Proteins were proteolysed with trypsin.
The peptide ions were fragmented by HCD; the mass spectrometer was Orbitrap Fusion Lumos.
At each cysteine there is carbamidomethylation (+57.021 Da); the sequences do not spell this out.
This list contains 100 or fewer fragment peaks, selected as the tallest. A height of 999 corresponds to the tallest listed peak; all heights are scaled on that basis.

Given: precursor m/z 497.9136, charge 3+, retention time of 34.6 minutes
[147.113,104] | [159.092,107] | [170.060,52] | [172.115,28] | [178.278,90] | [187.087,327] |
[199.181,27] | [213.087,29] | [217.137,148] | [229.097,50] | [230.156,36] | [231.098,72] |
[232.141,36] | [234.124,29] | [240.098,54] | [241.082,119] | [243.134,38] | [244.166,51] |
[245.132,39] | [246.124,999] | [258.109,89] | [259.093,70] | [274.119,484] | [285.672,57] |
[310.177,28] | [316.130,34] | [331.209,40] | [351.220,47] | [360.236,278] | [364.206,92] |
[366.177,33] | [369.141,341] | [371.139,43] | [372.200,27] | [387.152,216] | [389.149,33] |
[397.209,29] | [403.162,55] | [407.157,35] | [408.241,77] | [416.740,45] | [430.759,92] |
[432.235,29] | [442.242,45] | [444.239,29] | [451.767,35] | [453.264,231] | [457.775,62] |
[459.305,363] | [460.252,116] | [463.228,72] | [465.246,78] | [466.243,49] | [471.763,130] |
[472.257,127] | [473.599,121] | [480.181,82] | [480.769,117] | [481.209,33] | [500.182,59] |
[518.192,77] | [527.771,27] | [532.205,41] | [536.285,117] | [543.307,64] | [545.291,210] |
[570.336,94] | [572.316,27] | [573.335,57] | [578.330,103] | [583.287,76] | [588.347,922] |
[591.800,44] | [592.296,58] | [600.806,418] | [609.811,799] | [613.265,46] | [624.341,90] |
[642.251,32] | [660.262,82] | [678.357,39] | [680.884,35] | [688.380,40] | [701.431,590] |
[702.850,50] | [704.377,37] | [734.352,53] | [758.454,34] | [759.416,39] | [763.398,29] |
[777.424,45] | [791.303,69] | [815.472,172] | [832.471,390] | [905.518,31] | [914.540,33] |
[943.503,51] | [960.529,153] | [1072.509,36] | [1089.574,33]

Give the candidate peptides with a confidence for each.
SWEEQMIEVGRK (prob. 99%)

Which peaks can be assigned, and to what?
{"y1+": 147.11, "immonium W": 159.09, "int. MI-CO": 217.14, "y4++": 230.16, "int. EE-CO": 231.10, "int. EQ-H2O": 240.10, "int. EE-H2O": 241.08, "int. IE": 243.13, "int. MI": 245.13, "a2+": 246.12, "int. EQ": 258.11, "int. EE": 259.09, "b2+": 274.12, "y5-H2O++": 285.67, "int. WE": 316.13, "y6++": 351.22, "y3+": 360.24, "int. EEQ-H2O": 369.14, "int. EQM-H2O": 371.14, "int. EEQ": 387.15, "int. EQM": 389.15, "b3+": 403.16, "y7++": 416.74, "int. EVGR": 442.24, "y4+": 459.31, "y8-H2O++": 471.76, "y8-NH3++": 472.26, "y8++": 480.77, "int. EEQM": 518.19, "b4+": 532.21, "y9-H2O++": 536.29, "y9++": 545.29, "y5-H2O+": 570.34, "y5+": 588.35, "y10-H2O++": 600.81, "y10++": 609.81, "b5-H2O+": 642.25, "b5+": 660.26, "y6+": 701.43, "y11++": 702.85, "b6+": 791.30, "y7+": 832.47, "y8-NH3+": 943.50, "y8+": 960.53, "y9+": 1089.57}

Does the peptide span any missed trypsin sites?
1 (after R11).

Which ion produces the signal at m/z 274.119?
The identity of the m/z 274.119 peak is b2+: the first 2 residues (SW), charge 1+.

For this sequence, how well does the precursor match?
Theoretical m/z 497.9135; mass error +0.1 ppm.